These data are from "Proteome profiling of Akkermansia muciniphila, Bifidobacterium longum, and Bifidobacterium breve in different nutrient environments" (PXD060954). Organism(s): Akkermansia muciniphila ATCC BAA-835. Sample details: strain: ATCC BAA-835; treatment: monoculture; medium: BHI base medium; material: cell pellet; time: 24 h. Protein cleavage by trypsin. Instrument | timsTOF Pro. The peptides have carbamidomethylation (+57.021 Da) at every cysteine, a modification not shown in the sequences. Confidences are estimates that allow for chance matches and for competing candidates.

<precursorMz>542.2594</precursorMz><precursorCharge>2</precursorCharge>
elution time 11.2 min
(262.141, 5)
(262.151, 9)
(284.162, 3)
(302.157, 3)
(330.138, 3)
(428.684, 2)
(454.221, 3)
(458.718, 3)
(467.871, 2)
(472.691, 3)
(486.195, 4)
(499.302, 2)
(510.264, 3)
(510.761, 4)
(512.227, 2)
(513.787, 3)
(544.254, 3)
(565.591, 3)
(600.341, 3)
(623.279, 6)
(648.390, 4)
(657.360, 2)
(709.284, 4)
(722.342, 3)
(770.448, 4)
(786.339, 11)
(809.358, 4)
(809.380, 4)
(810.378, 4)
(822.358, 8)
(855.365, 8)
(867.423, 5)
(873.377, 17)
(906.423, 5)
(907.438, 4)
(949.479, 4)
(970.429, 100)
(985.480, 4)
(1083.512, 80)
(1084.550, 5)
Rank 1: IPSYM(ox)VDSR
Confidence: 99%
Alternatives: -
Mods: oxidation on M5
Chemical formula: C46H74N12O16S
Monoisotopic mass: 1082.5066 Da
Mass error: -2.2 ppm
Share of listed intensity explained: 74%
Bond coverage: 5 of 8
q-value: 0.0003
Source protein: AsmA-like C-terminal domain-containing protein (Amuc_1639, B2UM15)
Protein positions: 446-454
Order taken from the database: M5-D7, S8-R9
Identified fragments: 262.151 (y2) | 428.684 (y7-17^2+) | 510.264 (p-64^2+) | 623.279 (y5) | 709.284 (int. PSYM(ox)VD) | 722.342 (y6-64) | 786.339 (y6) | 809.380 (y7-64) | 822.358 (b7) | 855.365 (y7-18) | 873.377 (y7) | 970.429 (y8) | 1083.512 (p)